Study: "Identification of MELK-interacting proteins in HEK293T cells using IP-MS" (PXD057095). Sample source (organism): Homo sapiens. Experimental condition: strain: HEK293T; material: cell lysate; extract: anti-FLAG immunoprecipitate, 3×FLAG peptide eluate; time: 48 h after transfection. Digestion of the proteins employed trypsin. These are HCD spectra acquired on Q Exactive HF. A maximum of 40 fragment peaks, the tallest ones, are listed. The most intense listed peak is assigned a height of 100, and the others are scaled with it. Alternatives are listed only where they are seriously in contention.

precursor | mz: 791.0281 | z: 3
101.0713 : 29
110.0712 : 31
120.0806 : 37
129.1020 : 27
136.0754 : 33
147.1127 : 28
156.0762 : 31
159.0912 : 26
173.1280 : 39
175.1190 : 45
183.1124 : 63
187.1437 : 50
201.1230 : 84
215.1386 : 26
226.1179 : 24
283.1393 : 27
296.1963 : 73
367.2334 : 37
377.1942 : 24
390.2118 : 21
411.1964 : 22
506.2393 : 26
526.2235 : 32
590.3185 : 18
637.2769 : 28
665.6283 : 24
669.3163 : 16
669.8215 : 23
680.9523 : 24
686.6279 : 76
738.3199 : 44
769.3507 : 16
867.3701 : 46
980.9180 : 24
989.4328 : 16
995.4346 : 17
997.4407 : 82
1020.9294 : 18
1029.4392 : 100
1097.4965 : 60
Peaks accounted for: y1 (175.1190), y3 (377.1942), y4 (506.2393), y5 (637.2769), y6 (738.3199), y7 (867.3701), y8 (995.4346), y16^2+ (980.9180), y17^2+ (1029.4392), y17^3+ (686.6279), b2 (201.1230), y17-CH4SO^2+ (997.4407), y17-NH3^2+ (1020.9294), b2-H2O (183.1124), b3-H2O (296.1963), b17-NH3^2+ (989.4328), a2 (173.1280), internal TI-CO (187.1437), internal TI (215.1386), internal PGQ (283.1393), internal PGQQ (411.1964), internal PGQQD (526.2235), imm(Q) (101.0713), imm(F) (120.0806)
Top hit: VTIPGQQDKDM(ox)FQETMEAMR 0.95
Elemental formula: C98H159N27O35S3; Theoretical neutral mass: 2370.0654 Da; Precursor mass error: -1.2 ppm; Explained intensity: 70%; Bonds covered: 10 of 19; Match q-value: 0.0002; Source protein: Myosin-9 (MYH9, P35579); Protein positions: 308-327; Organism: Homo sapiens; Precursor neutral mass: 2370.062 Da